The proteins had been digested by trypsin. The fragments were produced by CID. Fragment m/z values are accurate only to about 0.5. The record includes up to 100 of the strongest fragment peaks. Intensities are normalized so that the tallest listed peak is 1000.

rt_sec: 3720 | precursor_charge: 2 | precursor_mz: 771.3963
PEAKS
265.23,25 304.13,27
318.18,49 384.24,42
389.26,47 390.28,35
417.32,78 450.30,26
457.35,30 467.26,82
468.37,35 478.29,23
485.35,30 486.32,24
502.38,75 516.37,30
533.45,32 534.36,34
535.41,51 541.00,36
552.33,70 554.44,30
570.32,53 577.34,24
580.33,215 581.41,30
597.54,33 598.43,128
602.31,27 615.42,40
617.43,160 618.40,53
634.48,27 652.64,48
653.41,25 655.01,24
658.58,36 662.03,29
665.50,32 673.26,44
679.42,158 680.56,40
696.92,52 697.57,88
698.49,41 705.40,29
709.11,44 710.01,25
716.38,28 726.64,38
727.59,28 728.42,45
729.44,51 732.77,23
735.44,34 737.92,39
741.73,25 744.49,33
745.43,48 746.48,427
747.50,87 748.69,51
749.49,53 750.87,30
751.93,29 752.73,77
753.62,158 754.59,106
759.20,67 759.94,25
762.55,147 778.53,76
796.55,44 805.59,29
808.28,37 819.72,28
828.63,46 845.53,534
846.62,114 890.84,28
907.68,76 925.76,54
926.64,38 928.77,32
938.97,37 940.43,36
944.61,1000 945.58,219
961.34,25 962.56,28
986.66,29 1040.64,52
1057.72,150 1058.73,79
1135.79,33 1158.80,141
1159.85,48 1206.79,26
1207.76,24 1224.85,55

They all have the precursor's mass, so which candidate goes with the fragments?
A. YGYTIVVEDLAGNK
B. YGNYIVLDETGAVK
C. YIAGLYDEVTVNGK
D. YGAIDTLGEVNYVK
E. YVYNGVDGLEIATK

Choice A (YGYTIVVEDLAGNK). Matched b and y ion counts: 17 for A, 2 for B, 8 for C, 1 for D and 3 for E.

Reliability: very high
Peaks accounted for: y3 (318.18), y4 (389.26), y5 (502.38), y6 (617.43), y7 (746.48), y8 (845.53), y9 (944.61), y10 (1057.72), y11 (1158.80), b3 (384.24), b5 (598.43), b6 (697.57), b7 (796.55), y7-H2O (728.42), y7-NH3 (729.44), b4-H2O (467.26), b5-H2O (580.33), b6-H2O (679.42), b7-H2O (778.53), b11-H2O (1206.79), a4 (457.35), precursor-H2O(2+) (762.55), b4-H2O iso1 (468.37), b5-H2O iso1 (581.41), y6 iso1 (618.40), b6-H2O iso1 (680.56), b6 iso1 (698.49), y7 iso1 (747.50), y8 iso1 (846.62), y9 iso1 (945.58), y10 iso1 (1058.73), y11 iso1 (1159.85), b11-H2O iso1 (1207.76)